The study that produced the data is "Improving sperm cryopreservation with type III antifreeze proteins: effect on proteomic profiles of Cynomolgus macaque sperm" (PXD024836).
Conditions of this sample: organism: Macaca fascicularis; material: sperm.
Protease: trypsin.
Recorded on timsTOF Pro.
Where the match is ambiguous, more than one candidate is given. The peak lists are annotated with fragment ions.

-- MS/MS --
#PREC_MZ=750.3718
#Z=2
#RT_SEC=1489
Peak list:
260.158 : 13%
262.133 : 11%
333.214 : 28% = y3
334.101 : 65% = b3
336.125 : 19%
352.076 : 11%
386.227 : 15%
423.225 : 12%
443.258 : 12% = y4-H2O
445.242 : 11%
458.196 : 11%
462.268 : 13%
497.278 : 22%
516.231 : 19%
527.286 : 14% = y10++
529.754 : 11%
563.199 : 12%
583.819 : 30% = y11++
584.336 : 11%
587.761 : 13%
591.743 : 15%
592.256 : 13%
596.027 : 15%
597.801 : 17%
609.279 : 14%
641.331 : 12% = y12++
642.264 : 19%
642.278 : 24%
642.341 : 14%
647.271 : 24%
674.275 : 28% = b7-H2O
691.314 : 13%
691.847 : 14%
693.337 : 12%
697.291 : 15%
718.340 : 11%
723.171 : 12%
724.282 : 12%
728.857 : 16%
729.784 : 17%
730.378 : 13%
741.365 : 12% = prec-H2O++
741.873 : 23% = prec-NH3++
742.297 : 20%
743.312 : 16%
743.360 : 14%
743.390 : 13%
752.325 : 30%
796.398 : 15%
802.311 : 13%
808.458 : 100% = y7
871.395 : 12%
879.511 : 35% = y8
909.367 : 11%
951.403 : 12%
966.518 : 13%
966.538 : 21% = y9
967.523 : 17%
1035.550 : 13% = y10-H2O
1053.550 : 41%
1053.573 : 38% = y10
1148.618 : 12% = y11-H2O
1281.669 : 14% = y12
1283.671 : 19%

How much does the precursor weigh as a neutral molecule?
1498.729 Da, i.e. (m/z − 1.00728) × 2.

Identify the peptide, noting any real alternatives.
SMDLSSAPHLQSVK
Reliability: near certain